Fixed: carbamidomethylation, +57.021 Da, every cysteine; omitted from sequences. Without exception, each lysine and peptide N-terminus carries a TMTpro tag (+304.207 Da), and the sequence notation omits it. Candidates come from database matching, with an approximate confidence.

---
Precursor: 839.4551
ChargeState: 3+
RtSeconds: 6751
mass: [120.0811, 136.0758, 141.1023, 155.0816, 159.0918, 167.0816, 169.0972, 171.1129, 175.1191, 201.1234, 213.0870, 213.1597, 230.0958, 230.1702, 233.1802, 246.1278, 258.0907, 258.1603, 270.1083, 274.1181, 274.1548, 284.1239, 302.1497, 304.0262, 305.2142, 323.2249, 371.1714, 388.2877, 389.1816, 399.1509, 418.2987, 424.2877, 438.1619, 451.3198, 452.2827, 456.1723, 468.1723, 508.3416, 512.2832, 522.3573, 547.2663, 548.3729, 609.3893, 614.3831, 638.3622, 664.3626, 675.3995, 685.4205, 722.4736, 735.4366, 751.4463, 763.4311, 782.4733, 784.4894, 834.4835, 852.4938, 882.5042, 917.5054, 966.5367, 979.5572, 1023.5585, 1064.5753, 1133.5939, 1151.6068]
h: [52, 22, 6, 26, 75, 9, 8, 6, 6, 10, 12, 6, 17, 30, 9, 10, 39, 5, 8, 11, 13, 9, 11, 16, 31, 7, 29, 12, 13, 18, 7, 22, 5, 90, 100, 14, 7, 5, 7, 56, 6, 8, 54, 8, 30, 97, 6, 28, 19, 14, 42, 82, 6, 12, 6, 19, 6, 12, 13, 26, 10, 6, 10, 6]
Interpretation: FPDVPGFSWVTPCISAK, 0.99
Intensity explained: 66% | From protein: Arginase-1 (Arg1, P07824) | Residues: 156-172 | Protein's organism: Rattus norvegicus | Measured neutral mass: 2515.343 Da
Annotated peaks: {"imm F": 120.0811, "PG internal": 155.0816, "imm W": 159.0918, "VT internal": 201.1234, "PD internal": 213.0870, "PC-CO internal": 230.0958, "PC internal": 258.0907, "SW internal": 274.1181, "PGF internal": 302.1497, "intact tag": 305.2142, "PGFS internal": 389.1816, "a1+": 424.2877, "y1+": 451.3198, "b1+": 452.2827, "y2+": 522.3573, "y3+": 609.3893, "b3+": 664.3626, "y4+": 722.4736, "a4+": 735.4366, "b4+": 763.4311, "y5+": 882.5042, "b6+": 917.5054, "y6+": 979.5572, "b7+": 1064.5753, "b8-H2O+": 1133.5939, "b8+": 1151.6068}
Further peaks fit a co-eluting peptide: FWITNGPDADVLVVYAK [z=3] - b2+ 638.3622, y3+ 685.4205, b3+ 751.4463, y4+ 784.4894, b4+ 852.4938, b5+ 966.5367, b6+ 1023.5585

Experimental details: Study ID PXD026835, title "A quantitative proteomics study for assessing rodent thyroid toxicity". Organism of origin: Rattus norvegicus. The protease here was trypsin. Instrument used: Q Exactive HF. Fragmentation used: HCD.